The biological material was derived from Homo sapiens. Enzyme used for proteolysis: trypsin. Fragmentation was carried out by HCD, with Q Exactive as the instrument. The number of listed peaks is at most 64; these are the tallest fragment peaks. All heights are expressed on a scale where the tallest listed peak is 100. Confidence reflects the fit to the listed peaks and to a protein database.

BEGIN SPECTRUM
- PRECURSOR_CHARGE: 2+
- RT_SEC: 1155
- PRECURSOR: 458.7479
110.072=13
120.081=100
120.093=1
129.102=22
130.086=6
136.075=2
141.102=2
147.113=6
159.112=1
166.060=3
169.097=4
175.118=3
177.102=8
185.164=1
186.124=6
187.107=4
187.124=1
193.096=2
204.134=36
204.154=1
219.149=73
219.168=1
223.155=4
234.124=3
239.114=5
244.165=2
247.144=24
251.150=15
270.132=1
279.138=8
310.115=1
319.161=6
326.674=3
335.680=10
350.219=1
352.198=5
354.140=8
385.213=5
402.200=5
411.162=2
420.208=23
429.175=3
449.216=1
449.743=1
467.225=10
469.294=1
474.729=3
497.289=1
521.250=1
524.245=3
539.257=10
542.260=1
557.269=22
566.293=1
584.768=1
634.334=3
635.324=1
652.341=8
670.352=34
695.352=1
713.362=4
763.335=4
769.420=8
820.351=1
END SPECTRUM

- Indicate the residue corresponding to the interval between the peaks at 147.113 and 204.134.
  The spacing of 57.021 matches glycine (G), whose residue mass is 57.021.

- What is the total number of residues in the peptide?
  8 residues.

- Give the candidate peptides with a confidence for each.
  FVLHTDGK
How sure: 99%
Close rivals: nothing close

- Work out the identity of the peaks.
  [(110.072, "imm(H)"), (120.081, "imm(F)"), (129.102, "y1-H2O"), (130.086, "y1-NH3"), (147.113, "y1"), (186.124, "y2-H2O"), (187.107, "y2-NH3"), (204.134, "y2"), (219.149, "a2"), (223.155, "internal LH-CO"), (239.114, "internal HT"), (247.144, "b2"), (251.150, "internal LH"), (270.132, "y5-H2O 2+"), (279.138, "y5 2+"), (319.161, "y3"), (326.674, "y6-H2O 2+"), (335.680, "y6 2+"), (350.219, "internal VLH"), (352.198, "internal LHT"), (354.140, "internal HTD"), (385.213, "y7 2+"), (402.200, "y4-H2O"), (411.162, "internal HTDG"), (420.208, "y4"), (449.743, "prec-H2O 2+"), (467.225, "internal LHTD"), (469.294, "a4"), (497.289, "b4"), (539.257, "y5-H2O"), (557.269, "y5"), (652.341, "y6-H2O"), (670.352, "y6"), (695.352, "b6-H2O"), (713.362, "b6"), (769.420, "y7")]

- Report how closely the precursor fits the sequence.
  The calculated m/z equals 458.7480; accordingly, the error equals -0.2 ppm.

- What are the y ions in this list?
  y1, y2, y3, y4, y5, y6 and y7.